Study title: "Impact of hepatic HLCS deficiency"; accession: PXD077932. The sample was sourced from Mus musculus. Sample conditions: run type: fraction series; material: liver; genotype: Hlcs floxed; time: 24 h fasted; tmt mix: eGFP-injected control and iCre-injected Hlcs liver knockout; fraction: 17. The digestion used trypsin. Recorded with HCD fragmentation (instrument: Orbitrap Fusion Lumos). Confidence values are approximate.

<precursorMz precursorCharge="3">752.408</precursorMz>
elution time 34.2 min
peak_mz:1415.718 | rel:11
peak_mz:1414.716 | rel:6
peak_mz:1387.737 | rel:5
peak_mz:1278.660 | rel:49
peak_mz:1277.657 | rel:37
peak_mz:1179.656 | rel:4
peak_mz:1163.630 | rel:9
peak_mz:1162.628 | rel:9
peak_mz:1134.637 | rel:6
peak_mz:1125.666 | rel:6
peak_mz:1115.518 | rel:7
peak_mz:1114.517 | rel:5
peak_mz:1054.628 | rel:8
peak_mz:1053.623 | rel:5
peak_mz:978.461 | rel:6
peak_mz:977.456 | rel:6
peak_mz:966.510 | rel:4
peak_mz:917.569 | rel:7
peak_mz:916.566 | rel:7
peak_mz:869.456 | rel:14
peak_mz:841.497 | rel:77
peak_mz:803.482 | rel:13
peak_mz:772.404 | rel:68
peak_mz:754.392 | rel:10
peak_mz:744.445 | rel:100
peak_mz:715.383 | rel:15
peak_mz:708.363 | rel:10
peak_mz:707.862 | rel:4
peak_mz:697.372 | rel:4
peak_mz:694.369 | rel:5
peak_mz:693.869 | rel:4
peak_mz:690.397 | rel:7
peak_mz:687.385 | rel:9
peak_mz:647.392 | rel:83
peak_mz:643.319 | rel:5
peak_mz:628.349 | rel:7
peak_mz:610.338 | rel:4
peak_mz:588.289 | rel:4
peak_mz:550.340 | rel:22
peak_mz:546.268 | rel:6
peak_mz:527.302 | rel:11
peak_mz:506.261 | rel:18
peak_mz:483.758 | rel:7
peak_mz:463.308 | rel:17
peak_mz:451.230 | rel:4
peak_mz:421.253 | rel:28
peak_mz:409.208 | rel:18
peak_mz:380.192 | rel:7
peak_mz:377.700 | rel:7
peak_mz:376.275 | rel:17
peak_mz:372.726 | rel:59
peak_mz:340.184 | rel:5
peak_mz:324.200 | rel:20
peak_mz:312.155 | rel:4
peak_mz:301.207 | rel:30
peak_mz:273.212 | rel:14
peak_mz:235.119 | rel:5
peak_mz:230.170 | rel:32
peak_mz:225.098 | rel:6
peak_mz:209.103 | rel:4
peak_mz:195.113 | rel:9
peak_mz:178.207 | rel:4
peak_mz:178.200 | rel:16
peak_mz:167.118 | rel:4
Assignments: 167.12 int PP-CO, 195.11 int PP, 230.17 whole tag, 235.12 int HP, 273.21 a(1), 301.21 b(1), 312.16 int PVD, 324.20 y(4)++, 372.73 y(5)++, 376.28 y(1), 409.21 int PPVD, 421.25 y(6)++, 463.31 y(2), 506.26 int PPPVD, 527.30 b(3), 546.27 int PPVDH, 550.34 y(3), 610.34 b(4)-H2O, 628.35 b(4), 643.32 int PPPVDH, 647.39 y(4), 687.39 a(5), 697.37 b(5)-H2O, 707.86 b(12)++, 715.38 b(5), 744.45 y(5), 754.39 b(6)-H2O, 772.40 b(6), 841.50 y(6), 869.46 b(7), 966.51 b(8), 1134.64 a(10), 1162.63 b(10), 1163.63 b(10) 13C, 1277.66 b(11), 1278.66 b(11) 13C, 1414.72 b(12), 1415.72 b(12) 13C
Interpretation: (+229.16)-APETSGPPPVDHPPPSSK(+229.16), probability 0.99
Modifications: a TMT 6/10/11-plex tag on the N-terminus and a TMT 6/10/11-plex tag on K18
Formula: C95[13C]8H161N23[15N]2O31
Theoretical neutral mass: 2254.1999 Da
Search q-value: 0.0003
From protein: Steroid receptor RNA activator 1 (Sra1, Q80VJ2)
Location: 51-68
Precursor neutral mass: 2254.202 Da
Residues the ladder does not order: P2-E3, P9-V10